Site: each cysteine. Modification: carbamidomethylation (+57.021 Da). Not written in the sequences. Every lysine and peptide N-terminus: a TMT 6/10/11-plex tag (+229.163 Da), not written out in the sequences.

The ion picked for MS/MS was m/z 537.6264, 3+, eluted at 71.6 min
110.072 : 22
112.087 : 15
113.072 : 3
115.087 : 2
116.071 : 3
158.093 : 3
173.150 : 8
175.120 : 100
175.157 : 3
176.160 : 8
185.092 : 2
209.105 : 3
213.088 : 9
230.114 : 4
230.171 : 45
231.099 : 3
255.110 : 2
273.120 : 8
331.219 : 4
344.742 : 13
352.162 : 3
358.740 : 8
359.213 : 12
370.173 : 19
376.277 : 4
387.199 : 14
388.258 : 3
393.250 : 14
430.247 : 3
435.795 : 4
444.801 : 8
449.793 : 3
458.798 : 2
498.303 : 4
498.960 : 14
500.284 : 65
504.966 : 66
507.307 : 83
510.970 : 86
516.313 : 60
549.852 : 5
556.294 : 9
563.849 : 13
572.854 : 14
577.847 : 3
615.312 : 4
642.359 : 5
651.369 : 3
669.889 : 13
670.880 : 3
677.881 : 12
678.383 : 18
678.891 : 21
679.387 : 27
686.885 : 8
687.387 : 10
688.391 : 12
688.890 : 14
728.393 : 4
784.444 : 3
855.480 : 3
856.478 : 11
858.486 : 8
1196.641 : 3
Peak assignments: 175.120 = y1; 387.199 = y3; 500.284 = y4; 615.312 = y5; 728.393 = y6; 359.213 = b1; 358.740 = b2(2+); 556.294 = b5(2+); 158.093 = y1-NH3; 273.120 = y2-NH3; 370.173 = y3-NH3; 577.847 = y8-H3PO4(2+); 393.250 = b3-H3PO4(2+); 449.793 = b4-H3PO4(2+); 507.307 = b5-H3PO4(2+); 563.849 = b6-H3PO4(2+); 669.889 = b8-H3PO4(2+); 331.219 = a1; 855.480 = a3; 504.966 = p-H3PO4(3+); 185.092 = internal PD-CO; 213.088 = internal PD; 112.087 = imm(R-NH3); 230.171 = whole tag
Suggested sequence: EKS(ph)LDLPDR (confident, 99%)
Mods: phosphorylation on S3 | Calculated monoisotopic mass: 1609.8482 Da | Mass error: +5.7 ppm | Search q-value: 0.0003 | Protein: Disks large-associated protein 2 (Dlgap2, Q8BJ42) | Protein positions: 1010-1018 | Protein's organism: Mus musculus | Measured neutral mass: 1609.857 Da

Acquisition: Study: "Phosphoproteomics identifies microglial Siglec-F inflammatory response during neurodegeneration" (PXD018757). The biological source of the sample is Mus musculus. The sample: method: TMT labelled, phosphopeptide enrichment, LC-MS/MS. The proteins underwent trypsin digestion. The fragments were produced by HCD.